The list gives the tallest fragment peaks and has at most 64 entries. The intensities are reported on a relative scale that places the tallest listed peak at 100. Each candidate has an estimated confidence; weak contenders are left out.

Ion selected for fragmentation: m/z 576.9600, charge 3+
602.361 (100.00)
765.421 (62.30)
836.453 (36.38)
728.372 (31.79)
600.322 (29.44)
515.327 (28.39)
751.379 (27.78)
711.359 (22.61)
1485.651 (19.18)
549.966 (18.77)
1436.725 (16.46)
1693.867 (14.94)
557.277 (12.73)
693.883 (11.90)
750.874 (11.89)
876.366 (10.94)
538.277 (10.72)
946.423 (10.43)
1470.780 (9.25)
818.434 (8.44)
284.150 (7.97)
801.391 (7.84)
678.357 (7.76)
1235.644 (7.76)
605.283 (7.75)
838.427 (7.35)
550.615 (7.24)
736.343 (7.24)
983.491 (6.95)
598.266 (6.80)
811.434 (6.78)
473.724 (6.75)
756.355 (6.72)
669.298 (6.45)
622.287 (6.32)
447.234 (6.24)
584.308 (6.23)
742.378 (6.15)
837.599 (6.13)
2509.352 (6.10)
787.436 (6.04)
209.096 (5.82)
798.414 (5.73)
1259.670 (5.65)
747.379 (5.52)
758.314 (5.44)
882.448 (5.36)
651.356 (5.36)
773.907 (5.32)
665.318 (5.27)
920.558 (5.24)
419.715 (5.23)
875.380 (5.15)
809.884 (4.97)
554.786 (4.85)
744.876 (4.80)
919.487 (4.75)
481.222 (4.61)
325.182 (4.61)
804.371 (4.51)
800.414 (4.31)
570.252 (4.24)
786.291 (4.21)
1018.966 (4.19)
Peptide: EVNKFQM[+15.9949]AYSNLLR
Certainty: 0.99
Also possible: nothing close
PTMs: oxidation on M7; Share of listed intensity explained: 38%; Bonds covered: 7 of 13; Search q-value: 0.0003; Precursor neutral mass: 1727.858 Da; Stretches of unproven order: N3-Q6, N11-R14
Assigned peaks: 602.361: y(5), 765.421: y(6), 836.453: y(7), 728.372: b(6)-H2O, 515.327: y(4), 750.874: y(12)++, 983.491: y(8), 473.724: b(8)-H2O++, 800.414: y(13)++

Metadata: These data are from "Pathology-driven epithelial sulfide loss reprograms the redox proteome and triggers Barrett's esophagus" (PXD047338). This one is from Homo sapiens. The sample: material: esophageal biopsy. The protease used was trypsin. Recorded on timsTOF Pro 2.